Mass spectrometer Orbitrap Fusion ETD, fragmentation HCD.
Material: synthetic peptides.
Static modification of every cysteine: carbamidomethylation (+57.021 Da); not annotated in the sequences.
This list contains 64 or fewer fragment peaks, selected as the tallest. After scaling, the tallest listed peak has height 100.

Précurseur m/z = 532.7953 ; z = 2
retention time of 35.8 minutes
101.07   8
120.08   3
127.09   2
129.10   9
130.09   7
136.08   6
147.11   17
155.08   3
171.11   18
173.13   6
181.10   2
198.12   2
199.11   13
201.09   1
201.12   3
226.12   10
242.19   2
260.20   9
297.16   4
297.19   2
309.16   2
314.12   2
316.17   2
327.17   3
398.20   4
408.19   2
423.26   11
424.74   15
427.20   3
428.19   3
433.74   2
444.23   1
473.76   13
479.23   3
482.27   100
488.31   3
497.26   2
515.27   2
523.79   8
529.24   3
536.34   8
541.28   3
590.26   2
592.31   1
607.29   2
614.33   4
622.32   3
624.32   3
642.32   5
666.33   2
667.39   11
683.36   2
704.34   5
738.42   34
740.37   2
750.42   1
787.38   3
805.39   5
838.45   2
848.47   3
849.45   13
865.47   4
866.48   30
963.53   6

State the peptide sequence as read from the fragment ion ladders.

Precursor: m/z 532.7953; charge: 2+; neutral mass: 1063.576 Da.

For the y series, read from the C-terminus and start from water plus a proton (19.018):
y1 147.11: +128.09 = K
y2 260.20: +113.09 = L/I
y3 423.26: +163.06 = Y
y4 536.34: +113.08 = L/I
y5 667.39: +131.05 = M
y6 738.42: +71.03 = A
y7 866.48: +128.06 = Q
y8 963.53: +97.05 = P
Beyond the last y ion, up to the whole peptide (MH+): 101.05 = T

Reading from the N-terminal end, the b series starts at a proton (1.007):
b2 199.11: +198.10 = maybe P + T; order not shown
b3 327.17: +128.06 = Q
b4 398.20: +71.03 = A
b5 529.24: +131.04 = M
b6 642.32: +113.08 = L/I
b7 805.39: +163.07 = Y
From the last b ion up to MH+ less water: 241.18 = maybe K + L/I; order not shown

Peptide: TPQAMLYLK | calculated mass: 1063.574 Da. The masses do not tell L from I, so that choice is not read from the ladders.

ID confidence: 99%
Annotation: 101.07 imm. Q | 129.10 y1-H2O | 130.09 y1-NH3 | 136.08 imm. Y | 147.11 y1 | 171.11 a2 | 181.10 b2-H2O | 198.12 int(PQ-CO) | 199.11 b2 | 226.12 int(PQ) | 242.19 y2-H2O | 260.20 y2 | 297.16 int(PQA) | 309.16 b3-H2O | 316.17 int(AML) | 327.17 b3 | 398.20 b4 | 408.19 int(MLY) | 423.26 y3 | 428.19 int(PQAM) | 433.74 y7++ | 444.23 int(QAML) | 473.76 y8-NH3++ | 479.23 int(AMLY) | 482.27 y8++ | 523.79 prec-H2O++ | 529.24 b5 | 536.34 y4 | 541.28 int(PQAML) | 614.33 a6 | 624.32 b6-H2O | 642.32 b6 | 667.39 y5 | 704.34 int(PQAMLY) | 738.42 y6 | 787.38 b7-H2O | 805.39 b7 | 849.45 y7-NH3 | 866.48 y7 | 963.53 y8